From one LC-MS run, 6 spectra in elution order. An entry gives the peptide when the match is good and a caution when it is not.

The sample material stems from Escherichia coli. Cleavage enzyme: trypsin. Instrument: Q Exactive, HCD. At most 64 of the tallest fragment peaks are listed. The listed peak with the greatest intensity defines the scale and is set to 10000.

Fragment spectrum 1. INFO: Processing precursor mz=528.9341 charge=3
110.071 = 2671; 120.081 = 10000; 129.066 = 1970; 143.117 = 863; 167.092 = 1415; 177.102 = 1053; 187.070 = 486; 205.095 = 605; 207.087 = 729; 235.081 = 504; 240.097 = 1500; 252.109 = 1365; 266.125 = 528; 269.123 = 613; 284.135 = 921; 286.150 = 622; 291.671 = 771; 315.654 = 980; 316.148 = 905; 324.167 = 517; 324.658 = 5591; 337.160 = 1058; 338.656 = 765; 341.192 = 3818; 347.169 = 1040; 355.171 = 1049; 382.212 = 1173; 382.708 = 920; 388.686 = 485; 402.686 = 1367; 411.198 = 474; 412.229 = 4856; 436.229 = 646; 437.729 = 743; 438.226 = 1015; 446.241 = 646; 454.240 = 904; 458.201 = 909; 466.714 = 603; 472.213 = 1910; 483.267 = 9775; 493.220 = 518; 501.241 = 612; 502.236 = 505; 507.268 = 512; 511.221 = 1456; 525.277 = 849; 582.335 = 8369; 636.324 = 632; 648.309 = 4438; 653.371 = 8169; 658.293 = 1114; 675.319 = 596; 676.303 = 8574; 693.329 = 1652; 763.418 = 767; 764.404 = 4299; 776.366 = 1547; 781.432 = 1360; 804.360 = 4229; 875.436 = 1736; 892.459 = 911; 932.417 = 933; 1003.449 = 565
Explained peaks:
120.081	immonium F
483.267	y4+
676.303	b6+
582.335	y5+
653.371	y6+
412.229	y3+
648.309	a6+
764.404	y7-NH3+
804.360	b7+
341.192	y2+
110.071	immonium H
472.213	b4+
776.366	a7+
511.221	b5-H2O+
402.686	b7++
781.432	y7+
658.293	b6-H2O+
337.160	AAH[+57.0215] internal
177.102	GF-CO internal
932.417	b8+
382.708	y7-NH3++
892.459	y8-NH3+
458.201	b8-NH3++
291.671	y5++
338.656	b6++
436.229	VAAH[+57.0215] internal
286.150	b2+
269.123	b2-NH3+
205.095	GF internal
466.714	b8++
1003.449	b9+
266.125	AH[+57.0215] internal
324.167	y2-NH3+
502.236	b9++
187.070	GE internal
Putative IDs:
  ERGEGFQQAVAAH[+57.0215]K (possible, 60%)
  ERGEGFQQAVAAHK[+57.0215] (unlikely, 15%)
The site of the modification is ambiguous.

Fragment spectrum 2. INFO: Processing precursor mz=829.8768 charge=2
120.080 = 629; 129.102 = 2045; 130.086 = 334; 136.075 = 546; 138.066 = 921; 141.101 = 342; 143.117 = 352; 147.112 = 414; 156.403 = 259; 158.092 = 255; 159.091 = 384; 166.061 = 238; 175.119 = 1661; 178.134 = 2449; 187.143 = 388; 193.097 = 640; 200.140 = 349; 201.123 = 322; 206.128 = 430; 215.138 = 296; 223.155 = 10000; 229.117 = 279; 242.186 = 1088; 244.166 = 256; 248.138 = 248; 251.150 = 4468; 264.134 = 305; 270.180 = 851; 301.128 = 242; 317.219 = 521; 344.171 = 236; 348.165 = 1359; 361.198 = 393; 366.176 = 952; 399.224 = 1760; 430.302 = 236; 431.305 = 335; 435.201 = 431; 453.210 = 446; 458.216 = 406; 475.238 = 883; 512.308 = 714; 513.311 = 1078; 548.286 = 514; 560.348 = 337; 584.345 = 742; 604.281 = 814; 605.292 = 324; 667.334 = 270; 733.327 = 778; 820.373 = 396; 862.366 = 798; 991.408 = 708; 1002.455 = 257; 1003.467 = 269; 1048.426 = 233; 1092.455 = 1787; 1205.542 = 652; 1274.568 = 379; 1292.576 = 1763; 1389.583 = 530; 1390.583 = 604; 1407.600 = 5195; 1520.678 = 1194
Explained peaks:
223.155	a2+
1407.600	y11+
251.150	b2+
1092.455	y8+
1292.576	y10+
175.119	y1+
348.165	b3-H2O+
1520.678	y12+
366.176	b3+
475.238	y3+
604.281	y4+
862.366	y6+
733.327	y5+
991.408	y7+
1205.542	y9+
1390.583	y11-NH3+
1389.583	y11-H2O+
548.286	b5-H2O+
453.210	b4+
435.201	b4-H2O+
458.216	y3-NH3+
820.373	precursor-H2O++
361.198	y2+
187.143	LT-CO internal
159.091	immonium W
1274.568	y10-H2O+
201.123	SL internal
215.138	LT internal
229.117	ID internal
667.334	b6+
158.092	y1-NH3+
301.128	NW internal
344.171	y2-NH3+
Putative IDs:
  HIDSLTEEEENWR as its M+1 isotope (confident, 99%)

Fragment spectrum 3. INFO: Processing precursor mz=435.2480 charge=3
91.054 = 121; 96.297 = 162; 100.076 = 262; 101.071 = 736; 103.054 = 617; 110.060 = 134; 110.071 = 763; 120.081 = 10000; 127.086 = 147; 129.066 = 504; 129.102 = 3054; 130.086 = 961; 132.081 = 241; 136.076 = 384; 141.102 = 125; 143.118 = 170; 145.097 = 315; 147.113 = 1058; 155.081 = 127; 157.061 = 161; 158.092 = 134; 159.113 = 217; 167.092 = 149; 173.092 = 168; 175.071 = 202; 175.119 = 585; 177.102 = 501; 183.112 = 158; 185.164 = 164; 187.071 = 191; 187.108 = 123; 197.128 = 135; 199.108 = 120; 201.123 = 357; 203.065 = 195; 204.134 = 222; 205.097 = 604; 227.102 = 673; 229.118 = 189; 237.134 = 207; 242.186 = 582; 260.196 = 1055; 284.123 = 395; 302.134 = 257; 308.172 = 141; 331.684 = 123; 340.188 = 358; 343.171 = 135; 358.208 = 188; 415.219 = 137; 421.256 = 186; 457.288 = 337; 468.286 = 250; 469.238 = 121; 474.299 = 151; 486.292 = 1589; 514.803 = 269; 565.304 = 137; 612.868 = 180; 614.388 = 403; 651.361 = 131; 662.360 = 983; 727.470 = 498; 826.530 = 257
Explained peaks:
120.081	immonium F
129.102	y1-H2O+
486.292	y4+
147.113	y1+
260.196	y2+
130.086	y1-NH3+
101.071	GA-CO internal
227.102	PE internal
205.097	b2+
242.186	y2-H2O+
129.066	GA internal
177.102	a2+
727.470	y6+
614.388	y5+
284.123	N[+0.9840]SV-H2O internal
340.188	PEI internal
457.288	y8++
514.803	y9++
302.134	N[+0.9840]SV internal
468.286	y4-H2O+
159.113	SV-CO internal
175.071	N[+0.9840]S-CO internal
203.065	N[+0.9840]S internal
187.071	AN[+0.9840] internal
415.219	N[+0.9840]SVL internal
187.108	SV internal
199.108	PE-CO internal
Putative IDs:
  FGAN[+0.9840]SVLKPEIK (confident, 98%)

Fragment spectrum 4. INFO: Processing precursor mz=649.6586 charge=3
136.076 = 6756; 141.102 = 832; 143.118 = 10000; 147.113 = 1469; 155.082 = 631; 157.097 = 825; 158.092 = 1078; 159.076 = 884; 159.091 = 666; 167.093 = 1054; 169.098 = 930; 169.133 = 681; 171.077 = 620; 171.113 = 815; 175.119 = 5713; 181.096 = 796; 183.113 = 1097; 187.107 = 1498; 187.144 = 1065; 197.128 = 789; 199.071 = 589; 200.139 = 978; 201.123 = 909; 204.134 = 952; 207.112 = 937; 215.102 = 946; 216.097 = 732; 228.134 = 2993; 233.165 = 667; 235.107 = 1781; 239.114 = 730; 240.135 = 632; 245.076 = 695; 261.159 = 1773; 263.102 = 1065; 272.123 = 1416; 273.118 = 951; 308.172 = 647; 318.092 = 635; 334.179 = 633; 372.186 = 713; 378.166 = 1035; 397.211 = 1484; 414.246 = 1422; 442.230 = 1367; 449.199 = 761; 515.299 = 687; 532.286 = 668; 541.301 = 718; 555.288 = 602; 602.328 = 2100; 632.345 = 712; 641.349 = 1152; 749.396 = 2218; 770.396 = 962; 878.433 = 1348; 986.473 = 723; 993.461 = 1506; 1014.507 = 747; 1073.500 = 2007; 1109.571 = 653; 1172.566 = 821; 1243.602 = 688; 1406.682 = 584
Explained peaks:
143.118	a1+
136.076	immonium Y
228.134	b2+
1073.500	y9+
147.113	y1+
272.123	GVD internal
442.230	b4+
378.166	DVY internal
200.139	a2+
770.396	y6+
1172.566	y10+
171.113	b1+
986.473	y8+
541.301	b5+
1243.602	y11+
532.286	y4+
334.179	VYA internal
1406.682	y12+
Putative IDs:
  [+57.0215]-LGVDVYAVSTDTHFTHK (probable, 85%)

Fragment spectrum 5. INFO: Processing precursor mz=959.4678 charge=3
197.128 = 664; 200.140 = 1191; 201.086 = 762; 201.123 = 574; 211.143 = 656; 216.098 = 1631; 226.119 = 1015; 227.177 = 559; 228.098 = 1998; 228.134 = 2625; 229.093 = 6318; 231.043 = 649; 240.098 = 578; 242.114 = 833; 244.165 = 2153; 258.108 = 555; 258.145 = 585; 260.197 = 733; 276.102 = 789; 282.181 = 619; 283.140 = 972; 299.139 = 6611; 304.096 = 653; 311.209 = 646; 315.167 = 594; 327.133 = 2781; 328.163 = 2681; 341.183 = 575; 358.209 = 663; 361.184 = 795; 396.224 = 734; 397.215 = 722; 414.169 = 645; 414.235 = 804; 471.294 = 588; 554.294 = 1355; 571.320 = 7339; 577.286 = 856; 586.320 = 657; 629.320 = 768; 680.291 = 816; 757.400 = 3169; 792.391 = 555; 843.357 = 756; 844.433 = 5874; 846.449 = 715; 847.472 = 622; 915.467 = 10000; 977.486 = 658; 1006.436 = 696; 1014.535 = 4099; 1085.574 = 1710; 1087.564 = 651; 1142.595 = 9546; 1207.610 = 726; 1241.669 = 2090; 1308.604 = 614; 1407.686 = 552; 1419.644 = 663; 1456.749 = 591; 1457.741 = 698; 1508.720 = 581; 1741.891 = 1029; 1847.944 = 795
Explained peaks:
915.467	y8+
1142.595	y11+
571.320	y5+
299.139	a2+
844.433	y7+
1014.535	y9+
757.400	y6+
327.133	b2+
228.134	QV internal
1241.669	y12+
1085.574	y10+
216.098	SQ internal
554.294	y5-NH3+
200.140	QV-CO internal
1741.891	y17+
414.235	KN[+0.9840]GI internal
361.184	y3+
201.086	AE internal
843.357	b7+
1457.741	y14+ iso1
1419.644	b12+
211.143	PI internal
414.169	b3+
282.181	PIA internal
315.167	SQV internal
1456.749	y14+
258.145	GIS internal
240.098	EQ-H2O internal
201.123	IS internal
258.108	EQ internal
Putative IDs:
  YYSTAEQYKN[+0.9840]GISQVGAVASWPIADR as its M+1 isotope (probable, 90%)

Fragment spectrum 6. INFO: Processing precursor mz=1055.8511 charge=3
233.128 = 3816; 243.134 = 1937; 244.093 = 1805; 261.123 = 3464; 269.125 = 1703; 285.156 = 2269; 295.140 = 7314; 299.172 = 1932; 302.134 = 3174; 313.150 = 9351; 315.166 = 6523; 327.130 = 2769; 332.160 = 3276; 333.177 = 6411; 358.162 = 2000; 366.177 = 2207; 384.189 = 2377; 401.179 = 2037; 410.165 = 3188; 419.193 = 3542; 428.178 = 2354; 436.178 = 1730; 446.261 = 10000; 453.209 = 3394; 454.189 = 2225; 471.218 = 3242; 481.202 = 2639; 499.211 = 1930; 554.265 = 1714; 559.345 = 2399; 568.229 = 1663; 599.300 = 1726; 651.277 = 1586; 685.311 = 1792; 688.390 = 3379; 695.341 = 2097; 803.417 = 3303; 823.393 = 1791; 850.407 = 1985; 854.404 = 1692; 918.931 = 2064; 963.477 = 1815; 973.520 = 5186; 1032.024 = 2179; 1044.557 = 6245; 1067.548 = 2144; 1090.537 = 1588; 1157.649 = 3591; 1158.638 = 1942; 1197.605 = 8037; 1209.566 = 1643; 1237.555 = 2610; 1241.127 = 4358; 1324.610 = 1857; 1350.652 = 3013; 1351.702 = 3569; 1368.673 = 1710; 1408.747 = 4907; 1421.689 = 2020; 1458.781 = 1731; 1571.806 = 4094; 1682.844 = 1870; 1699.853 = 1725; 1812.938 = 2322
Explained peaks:
446.261	y4+
313.150	PNT internal
1197.605	y21++
295.140	PNT-H2O internal
315.166	y3-H2O+
333.177	y3+
1044.557	y10+
973.520	y9+
1408.747	y13+
1241.127	y22++
1571.806	y14+
233.128	PY-CO internal
1157.649	y11+
1351.702	y12+
419.193	ASPY internal
261.123	PY internal
688.390	y6+
803.417	y7+
332.160	PYA internal
471.218	PNTAS internal
302.134	b3+
327.130	DPN internal
559.345	y5+
384.189	PNTA internal
428.178	DPNT internal
1812.938	y16+
1032.024	y18++
1067.548	y19++
695.341	PYASYL internal
358.162	IDE internal
243.134	EI internal
1682.844	y15-NH3+
685.311	b7+
1699.853	y15+
Putative IDs:
  SVDPNTASPYASYLQYGH[+57.0215]IAGIDEILEGK (probable, 85%)